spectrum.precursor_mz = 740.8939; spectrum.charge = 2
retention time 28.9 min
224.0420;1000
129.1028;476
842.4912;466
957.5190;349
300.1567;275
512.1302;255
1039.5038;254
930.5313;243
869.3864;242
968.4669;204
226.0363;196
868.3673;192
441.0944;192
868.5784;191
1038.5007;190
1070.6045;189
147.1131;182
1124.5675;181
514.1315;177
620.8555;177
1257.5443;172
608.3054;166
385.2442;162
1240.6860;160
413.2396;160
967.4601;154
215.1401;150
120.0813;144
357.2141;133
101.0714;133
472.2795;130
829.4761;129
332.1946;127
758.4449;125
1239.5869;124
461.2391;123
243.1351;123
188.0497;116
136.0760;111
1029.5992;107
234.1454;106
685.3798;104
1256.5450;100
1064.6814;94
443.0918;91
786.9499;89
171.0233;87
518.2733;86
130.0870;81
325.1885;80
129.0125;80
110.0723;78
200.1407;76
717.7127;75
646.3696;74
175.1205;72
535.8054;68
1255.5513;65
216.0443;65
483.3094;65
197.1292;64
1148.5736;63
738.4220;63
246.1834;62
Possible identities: {"KLDPTFMSEVVSK": "fairly confident"}
Modified residues: none | Molecular formula: C66H109N15O21S | Theoretical neutral mass: 1479.7643 Da | Matched intensity: 15% | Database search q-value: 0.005 | Protein: Fe-S oxidoreductase (SAMN02745219_02671, A0A1M6JQL7) | Precursor neutral mass: 1479.773 Da | Peptide ends: one end was not made by the enzyme
Fragment matches: y1-H2O 129.1028; y1 147.1131; y10 1124.5675; immonium F 120.0813; b3 357.2141; y11 1239.5869; y2 234.1454; y1-NH3 130.0870; b10 1148.5736

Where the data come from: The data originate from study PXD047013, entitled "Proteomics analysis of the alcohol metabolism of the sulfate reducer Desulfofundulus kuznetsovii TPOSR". Source species: Desulfofundulus sp. TPOSR. Sample conditions: strain: TPOSR (DSM 110707); genome: GCF_011393055.1; material: cells; treatment: lactate (20 mM) as electron donor; time: mid-exponential phase. Proteolysis was carried out with trypsin. The fragmentation method was HCD, and the measurements were made on Orbitrap Exploris 480.